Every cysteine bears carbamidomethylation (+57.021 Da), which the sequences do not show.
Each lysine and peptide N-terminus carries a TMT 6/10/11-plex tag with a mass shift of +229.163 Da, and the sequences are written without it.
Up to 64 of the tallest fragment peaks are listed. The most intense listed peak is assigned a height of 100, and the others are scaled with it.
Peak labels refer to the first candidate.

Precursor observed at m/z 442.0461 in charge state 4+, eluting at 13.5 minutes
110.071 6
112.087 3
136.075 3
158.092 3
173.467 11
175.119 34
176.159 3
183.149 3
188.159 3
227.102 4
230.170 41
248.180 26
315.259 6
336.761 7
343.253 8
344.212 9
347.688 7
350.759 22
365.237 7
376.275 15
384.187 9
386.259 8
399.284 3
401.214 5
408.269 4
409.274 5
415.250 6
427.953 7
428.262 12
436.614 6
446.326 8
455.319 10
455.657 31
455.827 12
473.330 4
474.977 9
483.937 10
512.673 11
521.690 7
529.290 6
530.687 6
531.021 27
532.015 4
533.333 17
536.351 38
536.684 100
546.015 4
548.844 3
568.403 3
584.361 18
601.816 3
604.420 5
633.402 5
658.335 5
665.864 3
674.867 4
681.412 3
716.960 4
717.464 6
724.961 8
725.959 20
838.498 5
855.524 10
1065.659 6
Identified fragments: 175.119 is y1 +R, 401.214 is y3 +PE, 855.524 is y5 +PK, 428.262 is y5^2, 1065.659 is y7 +PI, 533.333 is y7^2, 474.977 is y8^3 +K, 343.253 is b1 +I, 350.759 is b2^2 +K, 399.284 is b3^2 +P, 455.827 is b4^2 +I, 455.657 is b6^3 +PK, 531.021 is b8^3 +PE, 158.092 is y1-17, 384.187 is y3-17, 838.498 is y5-17, 315.259 is a1, 568.403 is internal-KPI, 584.361 is internal-KPE, 681.412 is internal-PKPE, 112.087 is immonium R-17, 230.170 is tag ion
Suggested sequence: IKPIPKPER, probability 0.99
PTMs: only the fixed ones
Monoisotopic mass: 1764.1594 Da
Precursor mass error: -2.3 ppm
Measured neutral mass: 1764.155 Da
Order not fixed by the main ion series: P5-K6, P7-E8

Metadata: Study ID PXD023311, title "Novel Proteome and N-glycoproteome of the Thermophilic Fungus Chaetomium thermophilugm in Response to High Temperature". Origin (species): Thermochaetoides thermophila. The sample: strain: CGMCC 3.17990; material: mycelium; medium: CCM medium; time: 3 days growth; temperature: 30, 50 and 55 °C mixed in one TMT set; fraction: 16. The digestion used trypsin. Run on Q Exactive Plus, fragmented with HCD.